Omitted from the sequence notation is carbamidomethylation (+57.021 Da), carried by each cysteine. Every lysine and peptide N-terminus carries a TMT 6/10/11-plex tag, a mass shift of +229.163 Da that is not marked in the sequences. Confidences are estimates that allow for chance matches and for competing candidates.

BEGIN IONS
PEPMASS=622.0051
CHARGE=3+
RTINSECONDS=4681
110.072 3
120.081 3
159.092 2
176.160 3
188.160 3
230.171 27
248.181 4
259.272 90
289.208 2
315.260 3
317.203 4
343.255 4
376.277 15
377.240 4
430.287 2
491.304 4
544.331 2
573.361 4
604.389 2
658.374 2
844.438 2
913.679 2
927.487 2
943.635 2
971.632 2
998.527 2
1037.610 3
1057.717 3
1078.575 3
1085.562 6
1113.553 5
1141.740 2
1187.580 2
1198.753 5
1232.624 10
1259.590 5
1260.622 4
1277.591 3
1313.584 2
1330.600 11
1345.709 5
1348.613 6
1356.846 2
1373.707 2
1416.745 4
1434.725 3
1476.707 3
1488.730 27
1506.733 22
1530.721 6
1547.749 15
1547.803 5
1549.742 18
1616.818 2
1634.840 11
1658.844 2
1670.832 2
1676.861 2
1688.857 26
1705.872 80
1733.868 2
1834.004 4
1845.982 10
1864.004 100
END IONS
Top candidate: none found
Observed mass: 1862.993 Da

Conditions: The sample is from Bacillus subtilis PY79. The sample: strain: PY79; material: mature spores; extract: high pH reversed-phase peptide fraction; fraction: 6. Proteolysis was carried out with trypsin. The instrument in this experiment was Orbitrap Fusion.